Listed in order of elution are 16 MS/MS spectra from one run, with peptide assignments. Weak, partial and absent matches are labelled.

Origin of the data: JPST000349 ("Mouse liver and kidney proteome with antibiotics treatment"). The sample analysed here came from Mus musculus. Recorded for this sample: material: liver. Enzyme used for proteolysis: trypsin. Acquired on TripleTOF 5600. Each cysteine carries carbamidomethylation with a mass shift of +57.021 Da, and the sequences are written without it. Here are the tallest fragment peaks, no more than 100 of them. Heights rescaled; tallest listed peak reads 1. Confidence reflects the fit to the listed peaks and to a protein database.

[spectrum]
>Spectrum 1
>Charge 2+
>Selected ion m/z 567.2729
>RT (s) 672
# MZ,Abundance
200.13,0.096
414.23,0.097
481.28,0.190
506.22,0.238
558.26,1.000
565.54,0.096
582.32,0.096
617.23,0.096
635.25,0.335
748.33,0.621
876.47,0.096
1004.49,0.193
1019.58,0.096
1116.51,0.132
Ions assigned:
506.22: y5
635.25: y6
748.33: y7
1004.49: y10
481.28: b5-H2O
558.26: precursor-H2O²⁺
Candidate: EGAKLECGGGR
How sure: probable
Modified residues: only the fixed ones
Cleavages seen: 4 of 10
Measured neutral mass: 1132.531 Da
Order not fixed by the main ion series: G2-K4, C7-R11

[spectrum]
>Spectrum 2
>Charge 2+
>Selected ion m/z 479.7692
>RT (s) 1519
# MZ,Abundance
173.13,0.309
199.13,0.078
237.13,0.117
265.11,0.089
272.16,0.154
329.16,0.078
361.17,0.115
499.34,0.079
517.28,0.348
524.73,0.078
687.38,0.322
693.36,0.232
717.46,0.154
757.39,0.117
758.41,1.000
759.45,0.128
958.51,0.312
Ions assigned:
758.41: y7
272.16: b3
687.38: b7
173.13: a2
Candidate: LSAGEKTPR
How sure: likely
Next best: TVAGIGVEGR [unlikely]
The evidence is split between these peptides.
Measured neutral mass: 957.524 Da

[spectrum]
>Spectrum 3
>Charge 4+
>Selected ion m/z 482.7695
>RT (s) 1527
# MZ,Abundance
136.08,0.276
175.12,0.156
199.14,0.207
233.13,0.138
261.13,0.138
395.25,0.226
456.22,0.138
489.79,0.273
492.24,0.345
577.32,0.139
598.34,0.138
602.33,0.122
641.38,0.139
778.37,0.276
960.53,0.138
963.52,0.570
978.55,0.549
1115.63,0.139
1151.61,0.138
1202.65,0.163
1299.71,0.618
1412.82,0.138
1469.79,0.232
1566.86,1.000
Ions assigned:
175.12: y1
978.55: y8
1202.65: y10
1299.71: y11
1469.79: y13
1566.86: y14
199.14: b2
960.53: y8-H2O
136.08: Imm-Y
Candidate: VVYPGLPSHPQHELAKR
How sure: probable
Modified residues: none
Cleavages seen: 7 of 16
Measured neutral mass: 1927.049 Da
Order not fixed by the main ion series: G5-L6, S8-H9, P10-K16

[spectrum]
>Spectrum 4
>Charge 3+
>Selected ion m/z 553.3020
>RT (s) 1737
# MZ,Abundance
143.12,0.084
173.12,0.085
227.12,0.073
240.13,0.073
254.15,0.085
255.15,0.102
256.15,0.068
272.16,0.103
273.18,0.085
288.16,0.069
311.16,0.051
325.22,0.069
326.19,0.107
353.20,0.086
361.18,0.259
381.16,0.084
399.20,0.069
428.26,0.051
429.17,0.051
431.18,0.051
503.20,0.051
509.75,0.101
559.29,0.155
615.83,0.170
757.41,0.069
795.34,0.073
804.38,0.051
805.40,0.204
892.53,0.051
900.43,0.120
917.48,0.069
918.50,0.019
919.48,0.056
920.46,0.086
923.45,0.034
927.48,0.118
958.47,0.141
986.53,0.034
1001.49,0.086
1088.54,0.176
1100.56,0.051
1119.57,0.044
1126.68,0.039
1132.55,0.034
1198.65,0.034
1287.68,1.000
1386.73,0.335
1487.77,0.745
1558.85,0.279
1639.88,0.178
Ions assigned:
361.18: y3
509.75: y9²⁺
559.29: y10²⁺
615.83: y11²⁺
1287.68: y12
1386.73: y13
1487.77: y14
272.16: b3
428.26: b5
900.43: y8-NH3
254.15: b3-H2O
143.12: a2
Candidate: VATVGLVTSTRPDGER
How sure: probable
Modified residues: none
Cleavages seen: 7 of 15
Measured neutral mass: 1656.884 Da
Order not fixed by the main ion series: V1-A2, T8-D13, G14-R16

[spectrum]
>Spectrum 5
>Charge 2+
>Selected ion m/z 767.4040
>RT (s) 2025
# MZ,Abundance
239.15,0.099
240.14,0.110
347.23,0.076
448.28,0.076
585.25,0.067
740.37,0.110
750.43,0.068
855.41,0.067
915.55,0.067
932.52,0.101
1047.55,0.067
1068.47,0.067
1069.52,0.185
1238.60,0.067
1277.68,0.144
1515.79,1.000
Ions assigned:
347.23: y3
448.28: y4
932.52: y8
1047.55: y9
239.15: b2-H2O
240.14: b2-NH3
585.25: b5-NH3
1069.52: b9-NH3
Candidate: QKTEDELLETSLK
How sure: probable
Modified residues: none
Cleavages seen: 4 of 12
Measured neutral mass: 1532.793 Da
Order not fixed by the main ion series: Q1-E4, E6-E9, S11-K13

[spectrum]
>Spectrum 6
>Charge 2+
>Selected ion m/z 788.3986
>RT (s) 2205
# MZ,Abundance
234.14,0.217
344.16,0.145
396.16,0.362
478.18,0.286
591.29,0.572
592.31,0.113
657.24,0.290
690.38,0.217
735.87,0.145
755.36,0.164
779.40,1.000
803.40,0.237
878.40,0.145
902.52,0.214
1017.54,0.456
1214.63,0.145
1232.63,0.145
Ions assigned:
234.14: y2
591.29: y5
690.38: y6
902.52: y8
1017.54: y9
1232.63: y11
344.16: b3
1214.63: y11-H2O
657.24: b6-NH3
779.40: precursor-H2O²⁺
Candidate: QSQSQDVLVLEDSK
How sure: probable
Modified residues: none
Cleavages seen: 6 of 13
Measured neutral mass: 1574.783 Da
Order not fixed by the main ion series: Q1-Q3, S4-Q5, V7-L8, L10-D12, S13-K14

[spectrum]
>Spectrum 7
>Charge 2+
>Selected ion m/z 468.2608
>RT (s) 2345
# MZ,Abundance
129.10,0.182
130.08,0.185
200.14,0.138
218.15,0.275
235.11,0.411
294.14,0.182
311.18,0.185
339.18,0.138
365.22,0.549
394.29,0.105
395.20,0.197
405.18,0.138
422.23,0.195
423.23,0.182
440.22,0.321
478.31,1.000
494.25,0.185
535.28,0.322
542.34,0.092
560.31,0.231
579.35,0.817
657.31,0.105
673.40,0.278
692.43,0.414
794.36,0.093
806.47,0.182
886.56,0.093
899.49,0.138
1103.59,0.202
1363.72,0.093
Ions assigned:
218.15: y2
365.22: y3
478.31: y4
579.35: y5
692.43: y6
806.47: y7
129.10: y1-H2O
200.14: y2-H2O
440.22: b4-H2O
Candidate: ENLTLFAK
How sure: confident
Modified residues: none
Cleavages seen: 6 of 7
Measured neutral mass: 934.507 Da
Order not fixed by the main ion series: A7-K8

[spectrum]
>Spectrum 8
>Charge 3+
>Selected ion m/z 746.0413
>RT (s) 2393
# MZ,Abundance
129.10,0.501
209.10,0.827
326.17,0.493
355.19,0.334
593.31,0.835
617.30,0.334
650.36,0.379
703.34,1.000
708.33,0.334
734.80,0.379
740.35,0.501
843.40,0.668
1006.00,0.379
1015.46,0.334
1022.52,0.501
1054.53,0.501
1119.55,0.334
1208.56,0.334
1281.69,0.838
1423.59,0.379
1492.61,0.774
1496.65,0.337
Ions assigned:
593.31: y5
708.33: y6
1022.52: y8
1208.56: y10
843.40: y15²⁺
1006.00: y18²⁺
703.34: y19³⁺
129.10: y1-H2O
740.35: precursor-NH3³⁺
Candidate: KPPIDVYSGAGEKWDNFQGK
How sure: probable
Modified residues: none
Cleavages seen: 7 of 19
Measured neutral mass: 2235.102 Da
Order not fixed by the main ion series: P3-D5, V6-A10, G11-E12, K13-W14, N16-K20

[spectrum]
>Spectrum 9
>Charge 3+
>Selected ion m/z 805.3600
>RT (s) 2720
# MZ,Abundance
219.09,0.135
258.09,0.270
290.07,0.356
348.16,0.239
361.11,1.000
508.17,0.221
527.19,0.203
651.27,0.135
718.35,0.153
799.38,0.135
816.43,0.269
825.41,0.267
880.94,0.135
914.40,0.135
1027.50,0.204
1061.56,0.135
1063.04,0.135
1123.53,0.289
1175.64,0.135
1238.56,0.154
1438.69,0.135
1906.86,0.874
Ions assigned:
1123.53: y9
1238.56: y10
1438.69: y12
825.41: y14²⁺
1906.86: y16
1027.50: y17²⁺
361.11: b3
258.09: internal PC
Candidate: CEAFPCPNTVDCFVSRPTEK
How sure: probable
Modified residues: only the fixed ones
Cleavages seen: 6 of 19
Measured neutral mass: 2413.058 Da
Order not fixed by the main ion series: C1-A3, P5-C6, P7-N8, T9-V10, C12-K20

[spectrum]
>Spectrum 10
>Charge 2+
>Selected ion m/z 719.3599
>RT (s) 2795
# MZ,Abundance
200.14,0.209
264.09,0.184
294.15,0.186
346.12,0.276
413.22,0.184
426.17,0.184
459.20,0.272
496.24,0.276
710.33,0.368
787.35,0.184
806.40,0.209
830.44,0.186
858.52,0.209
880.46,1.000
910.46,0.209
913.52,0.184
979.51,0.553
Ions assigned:
880.46: y8
979.51: y9
346.12: b3
459.20: b4
806.40: y7-NH3
Candidate: CANIVGIVDYGTR
How sure: probable
Modified residues: only the fixed ones
Cleavages seen: 3 of 12
Measured neutral mass: 1436.705 Da
Order not fixed by the main ion series: C1-N3, G6-R13

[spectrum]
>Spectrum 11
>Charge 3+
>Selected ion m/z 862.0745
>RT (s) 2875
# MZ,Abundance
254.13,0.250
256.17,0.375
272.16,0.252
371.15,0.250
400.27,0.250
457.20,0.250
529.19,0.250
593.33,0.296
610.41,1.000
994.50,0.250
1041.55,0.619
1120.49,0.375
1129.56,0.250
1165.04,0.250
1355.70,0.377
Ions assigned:
400.27: y3
610.41: y5
1355.70: y11
1165.04: y20²⁺
1120.49: y19-H2O²⁺
Candidate: AALAQAADCEVEQWNSDDPIPRK
How sure: possible
Measured neutral mass: 2583.202 Da

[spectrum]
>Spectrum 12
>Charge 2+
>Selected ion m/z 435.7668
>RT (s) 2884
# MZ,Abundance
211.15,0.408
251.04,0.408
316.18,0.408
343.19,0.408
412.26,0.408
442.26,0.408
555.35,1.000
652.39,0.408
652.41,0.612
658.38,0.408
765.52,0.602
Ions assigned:
316.18: y3
658.38: y7
555.35: b6
652.41: b7
Candidate: LVITGAPIS
How sure: probable
Modified residues: none
Cleavages seen: 3 of 8
Measured neutral mass: 869.519 Da
Order not fixed by the main ion series: L1-V2, I3-A6, I8-S9

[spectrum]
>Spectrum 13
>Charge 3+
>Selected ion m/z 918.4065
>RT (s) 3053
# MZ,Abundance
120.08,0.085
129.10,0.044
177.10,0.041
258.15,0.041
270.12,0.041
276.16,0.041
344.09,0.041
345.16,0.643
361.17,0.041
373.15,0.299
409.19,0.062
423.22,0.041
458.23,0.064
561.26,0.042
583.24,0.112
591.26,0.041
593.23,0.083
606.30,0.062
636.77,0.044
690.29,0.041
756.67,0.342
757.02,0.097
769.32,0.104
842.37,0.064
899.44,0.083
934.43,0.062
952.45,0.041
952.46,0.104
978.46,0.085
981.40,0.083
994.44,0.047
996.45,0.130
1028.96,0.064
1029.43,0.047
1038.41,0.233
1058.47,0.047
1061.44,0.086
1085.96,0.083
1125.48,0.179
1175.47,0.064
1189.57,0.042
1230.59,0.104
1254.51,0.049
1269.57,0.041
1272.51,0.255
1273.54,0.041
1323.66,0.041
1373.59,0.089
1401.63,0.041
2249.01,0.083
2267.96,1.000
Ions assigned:
276.16: y2
423.22: y3
583.24: y4
769.32: y6
981.40: y8
1038.41: y9
1175.47: y10
1272.51: y11
636.77: y11²⁺
1373.59: y12
1028.96: y19²⁺
2267.96: y22
373.15: b4
1085.96: b23²⁺
258.15: y2-H2O
1254.51: y11-H2O
1125.48: y22-H2O²⁺
345.16: a4
120.08: Imm-F
Candidate: [Gln->pyro-Glu]-QGGFLPGGGSLHSAMTPHGPDADCFEK
How sure: probable
Modified residues: cyclisation to pyroglutamate on the N-terminus
Cleavages seen: 12 of 26
Measured neutral mass: 2752.198 Da
Order not fixed by the main ion series: Q1-F4, P6-G8, G9-M15, P20-D21, A22-D23, E26-K27

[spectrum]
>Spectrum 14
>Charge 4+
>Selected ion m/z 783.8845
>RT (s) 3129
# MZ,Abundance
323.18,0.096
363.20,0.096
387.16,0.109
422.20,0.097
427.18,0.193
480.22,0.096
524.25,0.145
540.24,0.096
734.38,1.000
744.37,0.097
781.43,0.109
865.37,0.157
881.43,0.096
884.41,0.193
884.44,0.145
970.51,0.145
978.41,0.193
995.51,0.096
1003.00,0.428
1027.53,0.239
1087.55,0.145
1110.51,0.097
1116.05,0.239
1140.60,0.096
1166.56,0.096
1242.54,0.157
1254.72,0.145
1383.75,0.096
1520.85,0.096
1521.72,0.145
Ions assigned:
524.25: y4
734.38: y6
970.51: y8
1027.53: y9
1140.60: y10
1003.00: y17²⁺
1116.05: y19²⁺
744.37: y19³⁺
1166.56: y20²⁺
884.41: b8-H2O
1110.51: b10-H2O
Candidate: HGSKPMYTPEPDICHELLGHVPLFSDR
How sure: probable
Modified residues: only the fixed ones
Cleavages seen: 8 of 26
Measured neutral mass: 3131.509 Da
Order not fixed by the main ion series: H1-Y7, P9-E10, P11-L17, H20-V21, P22-L23, F24-R27

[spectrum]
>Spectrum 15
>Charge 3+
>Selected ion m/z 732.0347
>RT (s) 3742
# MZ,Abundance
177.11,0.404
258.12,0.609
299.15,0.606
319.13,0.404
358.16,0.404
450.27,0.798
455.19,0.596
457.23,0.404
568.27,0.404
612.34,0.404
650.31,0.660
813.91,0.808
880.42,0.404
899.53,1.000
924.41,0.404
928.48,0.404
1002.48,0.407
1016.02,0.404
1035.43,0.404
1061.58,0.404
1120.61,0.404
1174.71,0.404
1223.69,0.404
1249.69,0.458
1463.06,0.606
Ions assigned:
899.53: y7
450.27: y7²⁺
1223.69: y11
612.34: y11²⁺
813.91: y14²⁺
1016.02: y17²⁺
455.19: b3
568.27: b4
Candidate: YYQLGCWGPGLPLYTLHR
How sure: probable
Modified residues: only the fixed ones
Cleavages seen: 5 of 17
Measured neutral mass: 2193.082 Da
Order not fixed by the main ion series: Y2-Q3, G5-W7, G8-L11, P12-R18

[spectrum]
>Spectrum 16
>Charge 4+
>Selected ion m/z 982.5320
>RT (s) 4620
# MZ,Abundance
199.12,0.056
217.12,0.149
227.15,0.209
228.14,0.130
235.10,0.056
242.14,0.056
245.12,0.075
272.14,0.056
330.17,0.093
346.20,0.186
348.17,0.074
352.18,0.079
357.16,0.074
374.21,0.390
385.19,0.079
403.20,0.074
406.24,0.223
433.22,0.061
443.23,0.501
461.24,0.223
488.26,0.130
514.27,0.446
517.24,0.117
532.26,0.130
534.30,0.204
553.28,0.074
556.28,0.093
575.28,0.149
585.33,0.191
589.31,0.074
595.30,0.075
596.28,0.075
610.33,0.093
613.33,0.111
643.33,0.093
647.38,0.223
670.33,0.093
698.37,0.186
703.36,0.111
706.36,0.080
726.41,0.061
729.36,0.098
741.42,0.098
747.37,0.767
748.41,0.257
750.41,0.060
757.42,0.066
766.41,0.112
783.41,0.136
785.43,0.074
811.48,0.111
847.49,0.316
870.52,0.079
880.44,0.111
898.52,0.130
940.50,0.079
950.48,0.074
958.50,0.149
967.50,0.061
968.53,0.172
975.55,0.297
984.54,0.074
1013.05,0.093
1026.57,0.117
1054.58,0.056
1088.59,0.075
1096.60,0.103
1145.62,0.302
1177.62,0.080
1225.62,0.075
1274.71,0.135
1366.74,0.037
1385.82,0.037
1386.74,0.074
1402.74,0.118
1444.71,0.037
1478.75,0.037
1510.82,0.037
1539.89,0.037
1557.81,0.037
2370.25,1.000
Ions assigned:
406.24: y4
647.38: y6
748.41: y7
847.49: y8
975.55: y9
1274.71: y12
1402.74: y13
984.54: y19²⁺
1013.05: y20²⁺
2370.25: y23
374.21: b3
461.24: b4
747.37: b7
1557.81: b14
1054.58: y21-H2O²⁺
443.23: b4-H2O
514.27: b5-H2O
729.36: b7-H2O
403.20: internal PFTG
Candidate: [Acetyl]-ALFSAQSPYINPIIPFTGPIQGGLQEGLQVTLQGTTK
How sure: probable
Modified residues: acetylation on the N-terminus
Cleavages seen: 13 of 36
Measured neutral mass: 3926.099 Da
Order not fixed by the main ion series: A1-F3, A5-S7, P8-I14, P15-T17, P19-L24, E26-L28, L32-Q33, G34-K37